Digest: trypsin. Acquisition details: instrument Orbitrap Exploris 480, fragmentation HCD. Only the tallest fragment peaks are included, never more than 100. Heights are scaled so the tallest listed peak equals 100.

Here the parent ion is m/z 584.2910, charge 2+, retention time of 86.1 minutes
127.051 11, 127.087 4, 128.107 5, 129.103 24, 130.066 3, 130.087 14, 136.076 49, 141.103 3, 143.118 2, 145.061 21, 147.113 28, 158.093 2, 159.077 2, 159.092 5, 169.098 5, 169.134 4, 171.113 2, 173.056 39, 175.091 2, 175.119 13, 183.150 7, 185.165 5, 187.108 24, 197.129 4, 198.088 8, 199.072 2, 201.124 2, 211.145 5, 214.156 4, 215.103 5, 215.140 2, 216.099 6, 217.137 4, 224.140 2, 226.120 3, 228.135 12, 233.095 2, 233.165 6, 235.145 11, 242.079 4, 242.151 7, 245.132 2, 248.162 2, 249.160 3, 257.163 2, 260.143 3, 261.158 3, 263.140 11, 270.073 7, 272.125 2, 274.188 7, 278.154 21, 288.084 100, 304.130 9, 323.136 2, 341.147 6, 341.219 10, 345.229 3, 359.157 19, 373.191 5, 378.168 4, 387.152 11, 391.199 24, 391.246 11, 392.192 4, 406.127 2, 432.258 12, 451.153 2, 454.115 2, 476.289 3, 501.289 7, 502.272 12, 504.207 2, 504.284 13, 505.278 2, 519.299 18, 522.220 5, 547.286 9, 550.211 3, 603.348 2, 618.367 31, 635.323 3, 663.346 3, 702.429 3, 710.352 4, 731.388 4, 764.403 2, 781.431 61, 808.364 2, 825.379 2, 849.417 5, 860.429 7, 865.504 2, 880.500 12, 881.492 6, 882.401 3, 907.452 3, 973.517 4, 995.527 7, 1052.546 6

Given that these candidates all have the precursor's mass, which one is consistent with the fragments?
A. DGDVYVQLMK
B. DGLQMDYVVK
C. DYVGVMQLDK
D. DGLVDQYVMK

Result: A, DGDVYVQLMK.

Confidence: 0.99
Ion assignments:
288.084  b3
781.431  y6
136.076  imm. Y
173.056  b2
618.367  y5
147.113  y1
129.103  y1-H2O
391.199  int(YVQ)
187.108  int(DV-CO)
278.154  y2
145.061  a2
359.157  a4
519.299  y4
130.087  y1-NH3
504.284  int(YVQL)
228.135  int(VQ)
502.272  y4-NH3
880.500  y7
235.145  int(VY-CO)
263.140  int(VY)
387.152  b4
341.219  int(VQL)
242.151  int(QL)
501.289  y4-H2O
995.527  y8
270.073  b3-H2O
1052.546  y9
215.103  int(DV)
522.220  a5
373.191  int(QLM)
214.156  int(QL-CO)
378.168  int(DVY)
217.137  int(LM-CO)
550.211  b5
260.143  y2-H2O
272.125  int(GDV)
764.403  y6-NH3
245.132  int(LM)